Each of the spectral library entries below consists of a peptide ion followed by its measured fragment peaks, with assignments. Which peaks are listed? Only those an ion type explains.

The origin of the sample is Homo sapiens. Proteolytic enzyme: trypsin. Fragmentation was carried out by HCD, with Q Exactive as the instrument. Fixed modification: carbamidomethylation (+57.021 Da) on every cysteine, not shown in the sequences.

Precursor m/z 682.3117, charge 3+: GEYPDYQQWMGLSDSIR
136.076(1.000) = immonium Y
143.118(0.067) = internal-GL-CO
159.077(0.087) = a(2)
159.092(0.399) = immonium W
171.113(0.040) = internal-GL
173.129(0.096) = internal-LS-CO
175.119(0.198) = y(1)
187.071(0.159) = b(2)
201.123(0.123) = internal-LS
213.086(0.062) = internal-PD
350.135(0.040) = b(3)
375.236(0.331) = y(3)
376.152(0.069) = internal-YPD
490.263(0.145) = y(4)
504.210(0.079) = internal-PDYQ
577.295(0.335) = y(5)
632.266(0.085) = internal-PDYQQ
690.379(0.071) = y(6)
747.400(0.505) = y(7)
848.396(0.127) = y(14)++
878.444(0.212) = y(8)
981.391(0.067) = b(8)
1064.523(0.090) = y(9)
Confidence in the match: 99%